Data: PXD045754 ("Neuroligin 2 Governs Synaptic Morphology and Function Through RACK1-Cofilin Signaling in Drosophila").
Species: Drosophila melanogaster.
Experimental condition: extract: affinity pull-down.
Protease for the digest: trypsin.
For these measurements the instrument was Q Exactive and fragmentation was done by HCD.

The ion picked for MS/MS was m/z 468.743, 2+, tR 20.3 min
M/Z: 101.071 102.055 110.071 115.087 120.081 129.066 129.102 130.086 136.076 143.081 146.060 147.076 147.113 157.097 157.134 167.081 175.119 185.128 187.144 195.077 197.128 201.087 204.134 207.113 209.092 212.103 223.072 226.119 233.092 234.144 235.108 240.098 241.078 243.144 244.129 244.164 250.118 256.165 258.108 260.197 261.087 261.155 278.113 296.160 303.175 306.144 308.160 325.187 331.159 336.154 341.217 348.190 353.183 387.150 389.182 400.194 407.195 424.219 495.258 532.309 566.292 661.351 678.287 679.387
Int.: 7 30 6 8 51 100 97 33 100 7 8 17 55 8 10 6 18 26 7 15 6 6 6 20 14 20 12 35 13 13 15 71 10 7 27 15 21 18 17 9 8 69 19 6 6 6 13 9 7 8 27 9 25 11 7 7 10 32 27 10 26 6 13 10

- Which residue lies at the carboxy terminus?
  K = lysine.

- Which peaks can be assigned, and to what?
  y(1) +K 147.113, y(2) +N 261.155, y(3) +Y 424.219, y(4) +A 495.258, y(5) +A 566.292, b(2) +EQ 258.108, y(1)-H2O 129.102, y(1)-NH3 130.086, y(2)-H2O 243.144, y(2)-NH3 244.129, y(3)-NH3 407.195, b(2)-H2O 240.098, b(3)-H2O 353.183, a(1) 102.055, internal-AA-CO 115.087, internal-AA 143.081, internal-LA-CO 157.134, internal-LA 185.128, internal-AY-CO 207.113, internal-AY 235.108, internal-YN-CO 250.118, internal-LAA 256.165, internal-YN 278.113, internal-AAY 306.144, imm Q 101.071, imm Y 136.076

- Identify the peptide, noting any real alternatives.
  EQLAAYNK - 0.99

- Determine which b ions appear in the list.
  b2.

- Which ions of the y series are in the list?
  y1, y2, y3, y4 and y5.